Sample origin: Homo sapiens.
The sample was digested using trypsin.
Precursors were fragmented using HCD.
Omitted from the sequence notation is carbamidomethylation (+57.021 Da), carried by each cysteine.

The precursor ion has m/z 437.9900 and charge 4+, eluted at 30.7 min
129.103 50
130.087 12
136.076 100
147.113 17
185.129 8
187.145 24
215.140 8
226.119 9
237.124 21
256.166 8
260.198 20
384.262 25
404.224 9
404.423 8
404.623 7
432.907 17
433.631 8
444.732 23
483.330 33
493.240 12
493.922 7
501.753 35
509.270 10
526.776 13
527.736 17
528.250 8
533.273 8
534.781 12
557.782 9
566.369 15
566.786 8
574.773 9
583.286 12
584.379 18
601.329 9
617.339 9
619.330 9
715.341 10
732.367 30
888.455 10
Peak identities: 147.113 = y(1), 617.339 = y(5), 732.367 = y(6), 888.455 = y(8), 444.732 = y(8)++, 501.753 = y(9)++, 583.286 = y(10)++, 384.262 = b(4), 483.330 = b(5), 584.379 = b(6), 129.103 = y(1)-H2O, 130.087 = y(1)-NH3, 715.341 = y(6)-NH3, 493.240 = y(9)-NH3++, 574.773 = y(10)-NH3++, 566.369 = b(6)-H2O, 185.129 = internal-LA, 256.166 = internal-LAA, 136.076 = Imm-Y
Sequence: KLAAVTYNGVDNNKNK (prob. 99%)
PTMs: none | Chemical formula: C75H125N23O25 | Theoretical neutral mass: 1747.9217 Da | Precursor mass error: +5.2 ppm | Explained intensity: 64% | Measured neutral mass: 1747.931 Da | Residues whose order the peaks leave open: K1-A4, G9-V10, N12-N15